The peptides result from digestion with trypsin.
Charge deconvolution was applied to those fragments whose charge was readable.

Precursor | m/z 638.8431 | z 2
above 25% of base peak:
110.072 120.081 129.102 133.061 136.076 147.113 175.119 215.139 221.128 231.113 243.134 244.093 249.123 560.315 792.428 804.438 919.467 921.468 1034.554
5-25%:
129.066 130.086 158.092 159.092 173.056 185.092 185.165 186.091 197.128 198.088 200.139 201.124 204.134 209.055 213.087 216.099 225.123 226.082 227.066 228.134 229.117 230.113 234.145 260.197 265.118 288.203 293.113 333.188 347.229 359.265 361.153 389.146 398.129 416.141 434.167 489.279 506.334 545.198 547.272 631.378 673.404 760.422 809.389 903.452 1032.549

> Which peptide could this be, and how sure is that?
IEIEGNDFVIK, secure

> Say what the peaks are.
147.11: y1 +K; 260.20: y2 +I; 359.27: y3 +V; 506.33: y4 +F; 792.43: y7 +GND; 921.47: y8 +E; 1034.55: y9 +I; 243.13: b2 +IE; 129.10: y1-H2O; 130.09: y1-NH3; 903.45: y8-H2O; 225.12: b2-H2O; 215.14: a2; 416.14: internal-EGND; 434.17: internal-GNDF; 120.08: immonium F

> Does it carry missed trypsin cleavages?
No.

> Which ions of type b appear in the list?
b2.

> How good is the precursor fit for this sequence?
Calculation gives m/z 638.8428, hence an error of +0.5 ppm.

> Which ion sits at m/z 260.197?
At m/z 260.197: y2, corresponding to the last 2 residues (IK), charge 1+.